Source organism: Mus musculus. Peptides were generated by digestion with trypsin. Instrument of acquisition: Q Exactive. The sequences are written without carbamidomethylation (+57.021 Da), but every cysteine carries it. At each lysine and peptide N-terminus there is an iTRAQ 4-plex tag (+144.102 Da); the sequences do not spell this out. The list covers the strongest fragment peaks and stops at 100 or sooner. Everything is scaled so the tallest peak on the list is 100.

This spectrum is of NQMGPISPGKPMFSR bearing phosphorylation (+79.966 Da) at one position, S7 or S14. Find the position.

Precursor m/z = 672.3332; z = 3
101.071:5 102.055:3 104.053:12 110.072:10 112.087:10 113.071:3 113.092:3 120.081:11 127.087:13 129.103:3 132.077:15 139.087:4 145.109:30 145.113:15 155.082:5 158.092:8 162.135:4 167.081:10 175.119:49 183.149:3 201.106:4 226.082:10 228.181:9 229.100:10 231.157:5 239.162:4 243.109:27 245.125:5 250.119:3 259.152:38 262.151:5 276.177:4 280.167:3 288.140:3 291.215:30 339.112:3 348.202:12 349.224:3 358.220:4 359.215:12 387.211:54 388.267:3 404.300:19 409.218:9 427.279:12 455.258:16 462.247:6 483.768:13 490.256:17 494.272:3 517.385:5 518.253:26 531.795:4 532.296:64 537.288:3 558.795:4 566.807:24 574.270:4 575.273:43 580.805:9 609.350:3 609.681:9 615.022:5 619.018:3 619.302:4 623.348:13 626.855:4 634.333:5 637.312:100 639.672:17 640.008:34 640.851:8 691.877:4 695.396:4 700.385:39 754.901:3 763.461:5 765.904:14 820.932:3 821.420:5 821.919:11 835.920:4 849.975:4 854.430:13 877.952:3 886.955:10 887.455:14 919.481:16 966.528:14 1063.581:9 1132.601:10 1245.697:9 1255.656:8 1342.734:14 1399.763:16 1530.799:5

The modified residue is S7: NQMGPIS(ph)PGKPMFSR. ion(s): y6++ at 455.258, y8++ at 532.296 and y5+ at 637.312 | fits: S7 | does not fit: S14.

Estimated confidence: 99%
Ions assigned: y1+ = 175.12 | y2+ = 262.15 | y3+ = 409.22 | y5+ = 637.31 | y6++ = 455.26 | y7+ = 966.53 | y7++ = 483.77 | y8+ = 1063.58 | y8++ = 532.30 | b1+ = 259.15 | b2+ = 387.21 | b3+ = 518.25 | b4+ = 575.27 | y1-NH3+ = 158.09 | y2-NH3+ = 245.13 | y5-H2O+ = 619.30 | y9-H3PO4+ = 1132.60 | y9-H3PO4++ = 566.81 | y10-H3PO4+ = 1245.70 | y10-H3PO4++ = 623.35 | y11-H3PO4+ = 1342.73 | y12-H3PO4+ = 1399.76 | y12-H3PO4++ = 700.39 | y13-H3PO4+ = 1530.80 | y13-H3PO4++ = 765.90 | b7-H3PO4+ = 854.43 | b10-H3PO4++ = 640.85 | b12-H3PO4++ = 754.90 | a1+ = 231.16 | a2+ = 359.22 | a3+ = 490.26 | precursor-H3PO4+++ = 639.67 | GP-CO internal = 127.09 | GP internal = 155.08 | PM-CO internal = 201.11 | PM internal = 229.10 | PGK internal = 427.28 | imm Q = 101.07 | imm M = 104.05 | imm R-NH3 = 112.09 | imm F = 120.08 | intact tag = 145.11 | precursor-H3PO4+++ isotope = 640.01